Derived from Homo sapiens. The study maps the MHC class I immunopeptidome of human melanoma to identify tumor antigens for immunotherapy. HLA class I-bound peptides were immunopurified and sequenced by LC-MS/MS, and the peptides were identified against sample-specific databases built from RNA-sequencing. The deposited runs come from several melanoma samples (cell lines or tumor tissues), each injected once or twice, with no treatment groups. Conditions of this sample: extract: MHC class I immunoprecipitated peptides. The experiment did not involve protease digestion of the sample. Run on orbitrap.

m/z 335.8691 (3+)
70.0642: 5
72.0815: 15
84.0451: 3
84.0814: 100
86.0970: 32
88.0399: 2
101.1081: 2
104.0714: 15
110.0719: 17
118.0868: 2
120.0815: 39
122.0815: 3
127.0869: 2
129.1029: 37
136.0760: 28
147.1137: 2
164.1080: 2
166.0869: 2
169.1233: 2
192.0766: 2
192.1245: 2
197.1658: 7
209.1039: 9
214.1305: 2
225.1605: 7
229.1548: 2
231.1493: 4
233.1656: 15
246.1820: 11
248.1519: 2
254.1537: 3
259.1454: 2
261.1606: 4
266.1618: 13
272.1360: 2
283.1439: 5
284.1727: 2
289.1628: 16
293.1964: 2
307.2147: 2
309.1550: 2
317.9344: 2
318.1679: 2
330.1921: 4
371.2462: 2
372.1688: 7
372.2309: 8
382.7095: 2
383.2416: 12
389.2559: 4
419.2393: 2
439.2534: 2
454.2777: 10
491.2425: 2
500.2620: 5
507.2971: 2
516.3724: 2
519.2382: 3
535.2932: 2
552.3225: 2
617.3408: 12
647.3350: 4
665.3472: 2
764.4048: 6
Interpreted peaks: y(1) +V = 118.09; y(2) +K = 246.18; y(3) +H = 383.24; y(3)++ = 192.12; y(4) +A = 454.28; y(5) +Y = 617.34; y(6) +F = 764.40; y(6)++ = 382.71; y(7)++ +L = 439.25; b(3) +KLF = 389.26; b(4) +Y = 552.32; y(2)-NH3 = 229.15; b(2)-NH3 = 225.16; b(3)-H2O = 371.25; b(3)-NH3 = 372.23; b(4)-NH3 = 535.29; a(1) = 101.11; precursor-NH3+++ = 330.19; int AH = 209.10; int LF-CO = 233.17; int LF = 261.16; int HK = 266.16; int YAH = 372.17; int YAHK = 500.26; int FYAH = 519.24; immonium V = 72.08; immonium K-NH3 = 84.08; immonium L/I = 86.10; immonium H = 110.07; immonium F = 120.08; immonium Y = 136.08
Best candidate: KLFYAHKV
Certainty: 99%
Not ruled out: -
Mods: none
Monoisotopic mass: 1004.5807 Da
Explained intensity: 72%
Bonds covered: 7 of 7
Protein match: Ankyrin repeat and BTB/POZ domain-containing protein 2 (ABTB2, Q8N961)
Species: Homo sapiens
Measured neutral mass: 1004.585 Da